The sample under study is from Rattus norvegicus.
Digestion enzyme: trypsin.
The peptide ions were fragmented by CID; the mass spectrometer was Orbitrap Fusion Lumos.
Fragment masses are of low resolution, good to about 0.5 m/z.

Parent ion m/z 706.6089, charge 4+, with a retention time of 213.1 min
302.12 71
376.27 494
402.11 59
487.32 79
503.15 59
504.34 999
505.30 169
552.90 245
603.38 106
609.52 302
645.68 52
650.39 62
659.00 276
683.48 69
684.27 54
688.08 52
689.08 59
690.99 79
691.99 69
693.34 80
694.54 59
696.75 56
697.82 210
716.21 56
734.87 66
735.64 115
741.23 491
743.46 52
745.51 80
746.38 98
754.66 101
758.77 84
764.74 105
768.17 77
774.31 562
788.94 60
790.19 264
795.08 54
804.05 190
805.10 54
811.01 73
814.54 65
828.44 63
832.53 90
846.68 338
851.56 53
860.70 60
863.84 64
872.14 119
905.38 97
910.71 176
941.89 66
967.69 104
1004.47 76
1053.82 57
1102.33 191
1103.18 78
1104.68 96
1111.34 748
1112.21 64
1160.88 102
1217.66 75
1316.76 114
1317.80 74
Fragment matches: y2 504.34, b18++ 1111.34, y1 376.27, b13++ 846.68, b9++ 609.52, b10++ 659.00, b12++ 790.19, b8++ 552.90, y12++ 804.05, b14++ 910.71, y2 M+1 505.30, b10 1316.76, y3 603.38, b15++ 967.69, b19++ 1160.88, y11++ 754.66, b5 746.38, b8 1104.68, y11-H2O++ 745.51, y2-NH3 487.32, y7 1004.47, b9 1217.66, b10 M+1 1317.80, y13++ 860.70, y10++ 696.75, y13-H2O++ 851.56
ID: (tmt)-AGTTWTQEIVDM(ox)IQNDGDVQK(tmt) (0.90)
Monoisotopic mass: 2822.4162 Da | Mass error: -3.4 ppm | Intensity explained: 59% | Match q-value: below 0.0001 | Residues the ladder does not order: A1-W5, T6-E8, D16-D18